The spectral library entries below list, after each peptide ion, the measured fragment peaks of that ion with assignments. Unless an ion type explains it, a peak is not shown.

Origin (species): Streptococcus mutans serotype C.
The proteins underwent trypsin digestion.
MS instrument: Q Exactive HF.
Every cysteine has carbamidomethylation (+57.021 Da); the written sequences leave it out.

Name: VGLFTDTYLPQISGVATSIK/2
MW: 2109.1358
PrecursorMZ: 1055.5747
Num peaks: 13
226.118 5 PQ internal
270.182 10 b3
339.202 10 LPQ internal
519.314 10 y5
675.402 4 y7
762.425 11 y8
875.513 4 y9
879.424 4 b8-H2O
1100.629 100 y11
1213.719 21 y12
1477.816 6 y14
1592.838 3 y15
1693.895 4 y16
Posterior probability: 99%

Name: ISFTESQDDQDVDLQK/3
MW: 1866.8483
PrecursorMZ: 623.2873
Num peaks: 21
129.102 84 y1-H2O
130.086 21 y1-NH3
147.112 43 y1
173.129 28 a2
183.111 15 b2-H2O
201.123 65 b2
257.161 21 y2-H2O
258.144 26 y2-NH3
275.171 28 y2
330.128 18 DVD internal
330.183 20 b3-H2O
388.254 46 y3
431.231 16 b4-H2O
465.197 14 SFTE internal
503.281 77 y4
602.352 66 y5
717.380 100 y6
828.406 60 y7-NH3
845.425 18 y7
960.459 21 y8
1075.483 27 y9
Posterior probability: 99%